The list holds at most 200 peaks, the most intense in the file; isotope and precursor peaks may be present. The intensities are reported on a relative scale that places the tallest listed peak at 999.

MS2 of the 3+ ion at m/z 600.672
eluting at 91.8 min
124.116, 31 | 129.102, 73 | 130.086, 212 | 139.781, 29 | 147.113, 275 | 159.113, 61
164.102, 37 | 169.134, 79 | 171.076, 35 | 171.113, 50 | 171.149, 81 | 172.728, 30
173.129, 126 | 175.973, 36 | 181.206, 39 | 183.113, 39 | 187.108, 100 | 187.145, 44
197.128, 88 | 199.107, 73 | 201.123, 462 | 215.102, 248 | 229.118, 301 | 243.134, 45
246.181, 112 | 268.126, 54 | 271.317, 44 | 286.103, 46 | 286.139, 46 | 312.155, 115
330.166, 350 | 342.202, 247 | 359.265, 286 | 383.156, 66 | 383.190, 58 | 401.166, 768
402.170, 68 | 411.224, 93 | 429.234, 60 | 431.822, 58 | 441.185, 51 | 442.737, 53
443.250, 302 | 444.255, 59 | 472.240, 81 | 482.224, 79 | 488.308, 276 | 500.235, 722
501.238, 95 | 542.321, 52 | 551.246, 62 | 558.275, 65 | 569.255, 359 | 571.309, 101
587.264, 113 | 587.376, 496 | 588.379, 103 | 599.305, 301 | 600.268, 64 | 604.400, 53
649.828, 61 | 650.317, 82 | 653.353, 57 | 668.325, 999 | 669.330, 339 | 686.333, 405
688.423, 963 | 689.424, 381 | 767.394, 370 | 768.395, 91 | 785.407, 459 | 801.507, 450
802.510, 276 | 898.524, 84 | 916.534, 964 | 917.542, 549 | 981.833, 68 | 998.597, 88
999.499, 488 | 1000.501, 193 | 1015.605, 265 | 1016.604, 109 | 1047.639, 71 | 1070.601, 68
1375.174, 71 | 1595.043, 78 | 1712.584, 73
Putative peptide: VPTSDVSVVDLTVELVK
Conf.: almost certain
Modified residues: none; Chemical formula: C80H138N18O28; Calculated mass: 1798.9928 Da; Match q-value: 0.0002; Observed mass: 1798.994 Da
Assignments:
147.11,y1
246.18,y2
359.27,y3
488.31,y4
587.38,y5
688.42,y6
801.51,y7
916.53,y8
1015.61,y9
197.13,b2
500.24,b5
686.33,b7
785.41,b8
999.50,b10
129.10,y1-H2O
130.09,y1-NH3
898.52,y8-H2O
482.22,b5-H2O
668.33,b7-H2O
767.39,b8-H2O
169.13,a2
472.24,a5
159.11,int VS-CO
171.11,int PT-CO
173.13,int TV-CO
183.11,int TV-H2O
187.11,int VS
199.11,int PT
201.12,int TV
215.10,int DV
229.12,int DL
243.13,int EL
286.14,int PTS
312.16,int DLT-H2O
330.17,int DLT
342.20,int VEL
401.17,int PTSD
429.23,int VDLT
443.25,int LTVE
587.26,int PTSDVS
402.17,int PTSD 13C
444.26,int LTVE 13C
501.24,b5 13C
588.38,y5 13C
669.33,b7-H2O 13C
689.42,y6 13C
768.40,b8-H2O 13C
802.51,y7 13C
917.54,y8 13C
1000.50,b10 13C
1016.60,y9 13C

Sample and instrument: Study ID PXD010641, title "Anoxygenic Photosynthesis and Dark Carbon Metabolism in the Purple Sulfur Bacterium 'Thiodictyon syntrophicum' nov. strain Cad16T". In terms of species, the sample is from Candidatus Thiodictyon syntrophicum str. Cad16. Sample conditions: strain: Cad16T; genome: GCA_002813775.1; material: cells from in situ dialysis bag culture; medium: autotrophic Pfennig's medium II; setting: Lake Cadagno chemocline, in situ. Peptides were produced with trypsin as the protease. Spectra were recorded on Q Exactive using HCD fragmentation.